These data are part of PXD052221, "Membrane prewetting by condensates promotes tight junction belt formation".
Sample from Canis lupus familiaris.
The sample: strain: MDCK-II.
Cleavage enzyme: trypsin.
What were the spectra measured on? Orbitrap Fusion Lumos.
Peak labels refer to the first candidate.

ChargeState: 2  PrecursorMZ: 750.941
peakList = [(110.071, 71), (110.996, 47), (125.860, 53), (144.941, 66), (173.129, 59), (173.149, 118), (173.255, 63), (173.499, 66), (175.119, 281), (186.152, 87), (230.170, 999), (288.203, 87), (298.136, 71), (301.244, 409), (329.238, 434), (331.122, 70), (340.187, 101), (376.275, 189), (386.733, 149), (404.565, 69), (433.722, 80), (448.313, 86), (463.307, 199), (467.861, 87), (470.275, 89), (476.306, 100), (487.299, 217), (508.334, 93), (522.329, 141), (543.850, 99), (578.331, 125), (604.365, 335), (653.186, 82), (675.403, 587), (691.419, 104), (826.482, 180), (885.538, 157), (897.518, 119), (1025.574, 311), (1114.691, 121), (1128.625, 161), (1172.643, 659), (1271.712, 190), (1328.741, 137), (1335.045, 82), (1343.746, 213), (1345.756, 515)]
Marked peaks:
m/z 175.119: y1+
m/z 230.170: intact tag
m/z 301.244: a1+
m/z 329.238: b1+
m/z 340.187: int(PLE)
m/z 448.313: a2+
m/z 470.275: y4-NH3+
m/z 476.306: b2+
m/z 487.299: y4+
m/z 604.365: b4+
m/z 675.403: b5+
m/z 826.482: y7+
m/z 885.538: b7+
m/z 897.518: y8+
m/z 1025.574: y10+
m/z 1128.625: b9+
m/z 1172.643: y11+
Best candidate: [TMT6plex]-VFGAAPLENVVR (prob. 99%)
Mods: a TMT 6/10/11-plex tag on the N-terminus; Calculated monoisotopic mass: 1499.8663 Da; Protein: Nuclear respiratory factor 1 (NRF1, A0A8C0S352); Residues: 146-157; Taxon: Canis lupus; Measured neutral mass: 1499.867 Da; Order not shown by the fragments: G3-A4, P6-L7